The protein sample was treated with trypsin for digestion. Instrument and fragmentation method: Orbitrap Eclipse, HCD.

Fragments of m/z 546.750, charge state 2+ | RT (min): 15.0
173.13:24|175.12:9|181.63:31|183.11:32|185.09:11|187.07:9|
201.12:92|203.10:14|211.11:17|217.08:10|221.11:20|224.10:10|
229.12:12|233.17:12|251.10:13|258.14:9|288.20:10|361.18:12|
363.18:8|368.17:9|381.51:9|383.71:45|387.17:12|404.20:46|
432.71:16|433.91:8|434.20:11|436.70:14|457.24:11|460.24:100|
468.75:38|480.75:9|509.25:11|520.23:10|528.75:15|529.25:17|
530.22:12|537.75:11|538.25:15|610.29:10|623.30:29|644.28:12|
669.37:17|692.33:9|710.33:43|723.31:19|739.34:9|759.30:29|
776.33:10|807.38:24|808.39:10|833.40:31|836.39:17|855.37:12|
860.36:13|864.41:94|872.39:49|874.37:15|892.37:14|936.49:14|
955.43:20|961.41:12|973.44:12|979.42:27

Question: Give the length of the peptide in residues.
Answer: Residues: 10.

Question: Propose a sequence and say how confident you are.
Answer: LSGNHTFDTT, very high, 99%

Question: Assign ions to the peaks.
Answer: 173.13 = a2, 183.11 = b2-H2O, 201.12 = b2, 203.10 = y2-H2O, 221.11 = y2, 258.14 = b3, 436.70 = b8^2, 509.25 = b5, 537.75 = parent-H2O^2, 610.29 = b6, 739.34 = b7-H2O, 855.37 = b8-NH3, 872.39 = b8, 874.37 = y8-H2O, 892.37 = y8, 955.43 = b9-H2O, 961.41 = y9-H2O, 973.44 = b9, 979.42 = y9

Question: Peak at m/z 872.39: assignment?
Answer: It is b8 at m/z 872.39: the first 8 residues (LSGNHTFD), charge 1+.

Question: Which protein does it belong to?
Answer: Hexokinase-1 (HXK1, P04806), residues 99 to 108.

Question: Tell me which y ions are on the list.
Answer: y2, y8 and y9.

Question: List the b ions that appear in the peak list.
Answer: b2, b3, b5, b6, b8 and b9.